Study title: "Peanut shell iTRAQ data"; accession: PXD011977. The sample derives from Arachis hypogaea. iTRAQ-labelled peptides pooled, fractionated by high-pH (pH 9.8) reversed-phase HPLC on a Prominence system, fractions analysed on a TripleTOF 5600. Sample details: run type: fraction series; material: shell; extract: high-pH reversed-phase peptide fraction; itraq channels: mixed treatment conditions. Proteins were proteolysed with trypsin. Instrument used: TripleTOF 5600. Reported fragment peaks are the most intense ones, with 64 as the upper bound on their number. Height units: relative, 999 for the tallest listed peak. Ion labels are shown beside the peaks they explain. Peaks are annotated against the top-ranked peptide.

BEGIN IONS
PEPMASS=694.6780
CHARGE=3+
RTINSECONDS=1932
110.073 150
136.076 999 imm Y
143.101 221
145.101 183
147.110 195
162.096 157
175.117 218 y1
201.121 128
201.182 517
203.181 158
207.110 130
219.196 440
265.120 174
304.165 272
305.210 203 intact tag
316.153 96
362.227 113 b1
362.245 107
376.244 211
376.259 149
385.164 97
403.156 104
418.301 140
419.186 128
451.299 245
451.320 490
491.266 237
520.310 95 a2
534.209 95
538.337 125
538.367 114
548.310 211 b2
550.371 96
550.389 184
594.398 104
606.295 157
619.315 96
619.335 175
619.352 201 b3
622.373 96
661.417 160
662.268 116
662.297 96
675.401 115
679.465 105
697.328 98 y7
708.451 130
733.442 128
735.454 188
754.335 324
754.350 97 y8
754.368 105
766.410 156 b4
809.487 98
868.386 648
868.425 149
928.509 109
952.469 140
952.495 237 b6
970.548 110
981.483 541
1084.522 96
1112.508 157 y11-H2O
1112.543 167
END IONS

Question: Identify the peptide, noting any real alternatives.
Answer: {"(itraq8)-GWAFADVNYGGSTGYGR": 0.98}

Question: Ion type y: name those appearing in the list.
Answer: y1, y7 and y8.

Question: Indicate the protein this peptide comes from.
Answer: Peptidase S9 prolyl oligopeptidase catalytic domain-containing protein (Ahy_B01g052352, A0A445AP73), residues 466 to 482 (shared; other genes: 2).

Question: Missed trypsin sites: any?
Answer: No, none.